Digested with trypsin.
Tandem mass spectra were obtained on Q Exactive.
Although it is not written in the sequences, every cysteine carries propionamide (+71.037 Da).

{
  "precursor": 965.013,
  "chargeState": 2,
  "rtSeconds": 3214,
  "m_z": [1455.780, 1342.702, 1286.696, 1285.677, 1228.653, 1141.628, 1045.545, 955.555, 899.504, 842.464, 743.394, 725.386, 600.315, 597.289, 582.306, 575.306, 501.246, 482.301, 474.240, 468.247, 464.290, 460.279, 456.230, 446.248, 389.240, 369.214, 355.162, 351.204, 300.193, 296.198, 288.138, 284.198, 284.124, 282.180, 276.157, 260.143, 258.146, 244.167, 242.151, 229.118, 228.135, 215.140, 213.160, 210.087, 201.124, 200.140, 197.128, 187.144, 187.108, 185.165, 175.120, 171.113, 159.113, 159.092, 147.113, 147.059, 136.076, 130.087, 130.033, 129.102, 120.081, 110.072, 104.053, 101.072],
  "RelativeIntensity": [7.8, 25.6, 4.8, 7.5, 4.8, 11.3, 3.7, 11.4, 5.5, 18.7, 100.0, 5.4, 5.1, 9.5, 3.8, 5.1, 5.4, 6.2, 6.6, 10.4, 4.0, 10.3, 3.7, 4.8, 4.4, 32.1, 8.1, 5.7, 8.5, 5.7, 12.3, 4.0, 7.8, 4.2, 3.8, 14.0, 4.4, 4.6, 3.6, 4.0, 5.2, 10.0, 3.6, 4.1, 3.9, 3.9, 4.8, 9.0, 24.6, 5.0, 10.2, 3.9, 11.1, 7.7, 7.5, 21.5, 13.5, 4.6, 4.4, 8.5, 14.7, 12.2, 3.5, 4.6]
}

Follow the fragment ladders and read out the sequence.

Converting the precursor at m/z 965.013 (2+) to neutral mass gives 1928.011 Da.

y series, C-terminal residue first, counted from water plus a proton (19.018):
y1 147.113: +128.095 = K
y2 276.157: +129.044 = E
y3 389.240: +113.083 = L/I
y4 460.279: +71.039 = A
y5 575.306: +115.027 = D
y7 743.394: +168.088 = a gap (could be A + P, in either order)
y8 842.464: +99.070 = V
y9 955.555: +113.091 = L/I
y10 1141.628: +186.073 = W
y11 1228.653: +87.025 = S
y12 1285.677: +57.024 = G
y13 1342.702: +57.025 = G
y14 1455.780: +113.078 = L/I
What is left from the last y ion to MH+: 473.24 = a gap, not read here

Starting from a proton (1.007), the b series reads from the N-terminus:
b2 187.108: +186.101 = a gap (could be S + V, in either order)
b3 300.193: +113.085 = L/I
b4 474.240: +174.047 = C(+71.04)

Together the steps give [186.101]LCLGGSWLV[168.088]DALEK, with each open stretch written as its mass. Read L as L or I.

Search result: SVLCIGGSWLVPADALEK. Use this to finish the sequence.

SV accounts for the 186.101 gap (calc. 186.100).
PA accounts for the 168.088 gap (calc. 168.090).
Peptide mass: 1928.008 Da (calculated).

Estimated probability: 99%
Labelled peaks: y1 at 147.113 | y2 at 276.157 | y3 at 389.240 | y4 at 460.279 | y5 at 575.306 | y7 at 743.394 | y8 at 842.464 | y9 at 955.555 | y10 at 1141.628 | y11 at 1228.653 | y12 at 1285.677 | y13 at 1342.702 | y14 at 1455.780 | b2 at 187.108 | b3 at 300.193 | b4 at 474.240 | y1-H2O at 129.102 | y1-NH3 at 130.087 | y2-H2O at 258.146 | y7-H2O at 725.386 | b3-H2O at 282.180 | b4-H2O at 456.230 | a2 at 159.113 | int(IG) at 171.113 | int(VL-CO) at 185.165 | int(VP) at 197.128 | int(VL) at 213.160 | int(IGG) at 228.135 | int(LC-CO) at 260.143 | int(PAD) at 284.124 | int(LC) at 288.138 | int(PADA) at 355.162 | int(PADAL) at 468.247 | int(PADALE) at 597.289 | immonium W at 159.092